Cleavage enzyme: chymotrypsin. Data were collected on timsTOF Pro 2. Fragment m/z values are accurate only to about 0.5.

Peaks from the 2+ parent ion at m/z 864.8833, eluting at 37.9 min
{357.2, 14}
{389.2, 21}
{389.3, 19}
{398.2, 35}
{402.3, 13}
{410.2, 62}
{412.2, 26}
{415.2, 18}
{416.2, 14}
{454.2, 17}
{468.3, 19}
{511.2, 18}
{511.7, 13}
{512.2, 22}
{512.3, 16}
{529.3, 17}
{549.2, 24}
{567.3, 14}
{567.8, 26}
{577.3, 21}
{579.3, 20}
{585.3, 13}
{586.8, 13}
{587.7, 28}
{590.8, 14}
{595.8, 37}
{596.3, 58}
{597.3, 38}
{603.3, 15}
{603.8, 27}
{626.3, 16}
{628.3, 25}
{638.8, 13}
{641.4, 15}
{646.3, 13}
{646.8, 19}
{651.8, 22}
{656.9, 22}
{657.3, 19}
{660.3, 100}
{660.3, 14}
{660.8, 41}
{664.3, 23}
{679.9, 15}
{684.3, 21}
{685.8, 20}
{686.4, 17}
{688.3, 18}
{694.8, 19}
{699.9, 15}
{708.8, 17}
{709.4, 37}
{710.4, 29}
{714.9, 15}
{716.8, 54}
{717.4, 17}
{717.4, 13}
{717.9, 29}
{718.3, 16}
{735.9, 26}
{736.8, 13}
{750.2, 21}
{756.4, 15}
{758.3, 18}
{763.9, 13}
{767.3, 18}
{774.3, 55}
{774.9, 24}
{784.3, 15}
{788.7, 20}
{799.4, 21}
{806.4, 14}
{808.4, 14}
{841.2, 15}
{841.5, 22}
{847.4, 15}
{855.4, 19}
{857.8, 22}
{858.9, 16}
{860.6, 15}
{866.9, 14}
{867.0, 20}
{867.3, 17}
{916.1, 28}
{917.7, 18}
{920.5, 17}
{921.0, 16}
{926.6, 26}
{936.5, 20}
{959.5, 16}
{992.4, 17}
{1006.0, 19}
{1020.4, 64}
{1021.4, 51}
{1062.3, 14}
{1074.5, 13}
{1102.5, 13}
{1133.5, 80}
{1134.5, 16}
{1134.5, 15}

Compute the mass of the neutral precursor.
1727.752 Da, where the mass equals 2 times (m/z − 1.00728).

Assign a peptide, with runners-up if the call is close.
MEKC[Carbamidomethyl]DENILWLDY
Conf.: secure, 99%

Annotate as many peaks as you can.
410.2 → y3
596.3 → y4
709.4 → y5
936.5 → y7
389.2 → b3
549.2 → b4
664.3 → b5
1020.4 → b8
1133.5 → b9
660.3 → b10^2
716.8 → b11^2
774.3 → b12^2
646.3 → b5-H2O
1021.4 → b8 iso1
1134.5 → b9 iso1

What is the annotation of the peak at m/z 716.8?
What appears at m/z 716.8 is b11^2, namely the first 11 residues (MEKCDENILWL), charge 2+.

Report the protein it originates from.
Pyruvate kinase PKM (PKM, P14618), residues 149 to 161.